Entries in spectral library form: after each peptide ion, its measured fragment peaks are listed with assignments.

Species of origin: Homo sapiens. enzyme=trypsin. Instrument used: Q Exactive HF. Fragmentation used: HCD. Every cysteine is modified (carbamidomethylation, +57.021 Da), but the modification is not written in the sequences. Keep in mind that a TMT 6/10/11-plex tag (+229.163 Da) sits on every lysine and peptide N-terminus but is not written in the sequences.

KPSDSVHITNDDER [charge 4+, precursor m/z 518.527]
110.072 [100] (imm. H); 112.087 [4] (imm. R-NH3); 116.071 [3]; 149.045 [6]; 158.092 [7] (y1-NH3); 167.055 [10]; 173.150 [5]; 175.119 [25] (y1);
175.156 [3]; 176.160 [7]; 186.153 [3]; 188.160 [6]; 208.458 [5]; 208.477 [3]; 223.155 [5]; 229.167 [3];
230.170 [63] (intact tag); 230.176 [4]; 247.197 [3]; 280.220 [5]; 281.051 [5]; 294.218 [5] (b1^2+); 299.062 [42]; 303.223 [5];
304.162 [41] (y2); 315.260 [4]; 331.218 [10]; 343.254 [4]; 344.977 [12]; 359.028 [4]; 376.276 [23]; 402.255 [7];
415.037 [4]; 419.188 [6] (y3); 443.774 [56] (b4^2+); 473.292 [10]; 478.284 [7] (b5-H2O^2+); 487.290 [37] (b5^2+); 491.303 [3]; 522.827 [30];
536.824 [22] (b6^2+); 587.428 [9] (b1); 591.357 [3]; 592.351 [4]; 636.392 [11]; 648.258 [6] (y5); 660.341 [3]; 693.361 [5];
705.435 [4]; 707.429 [5]; 749.306 [20] (y6); 806.483 [4]; 862.390 [10] (y7); 877.479 [5]; 877.523 [8]; 878.482 [7];
878.522 [12]; 880.530 [10]; 882.480 [4]; 882.527 [6]; 886.542 [3] (b4); 973.573 [6] (b5); 1044.648 [3] (a6); 1072.643 [4] (b6)
Reliability: almost certain, 99%

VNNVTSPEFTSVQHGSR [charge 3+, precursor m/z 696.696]
110.072 [48] (imm. H); 120.081 [30] (imm. F); 157.097 [7] (internal SP-CO); 167.093 [5] (internal HG-CO); 171.077 [11]; 175.119 [23] (y1); 185.092 [7] (internal SP); 185.127 [4];
195.088 [12] (internal HG); 199.108 [22] (internal PE-CO); 209.418 [11]; 221.103 [4]; 227.103 [31] (internal PE); 230.171 [50] (intact tag); 230.177 [9]; 248.181 [19];
248.187 [7]; 249.098 [5]; 249.123 [4] (internal FT); 297.676 [6]; 301.244 [9] (a1); 314.135 [5] (internal SPE); 319.172 [14] (y3); 329.238 [15] (b1);
353.192 [6]; 361.705 [7]; 374.172 [6] (internal PEF); 376.276 [10]; 379.224 [4]; 415.287 [5] (a2); 439.206 [7] (y4-NH3); 443.282 [35] (b2);
456.232 [19] (y4); 481.349 [4]; 529.330 [20] (a3); 539.340 [15]; 557.325 [100] (b3); 567.263 [6] (y5-NH3); 584.291 [15] (y5); 615.393 [6];
623.906 [51]; 628.398 [27] (a4); 652.424 [18]; 656.393 [35] (b4); 682.414 [6]; 683.359 [12] (y6); 713.415 [7]; 729.446 [4] (a5);
739.431 [12] (b5-H2O); 757.441 [23] (b5); 765.508 [9]; 770.391 [24] (y7); 816.477 [7] (a6); 826.463 [15] (b6-H2O); 844.472 [22] (b6); 871.438 [27] (y8);
1018.507 [23] (y9); 1070.571 [7] (b8); 1088.678 [4]; 1089.679 [6]; 1092.684 [5]; 1129.541 [5] (y10-H2O); 1147.549 [9] (y10); 1244.602 [12] (y11)
Reliability: almost certain, 99%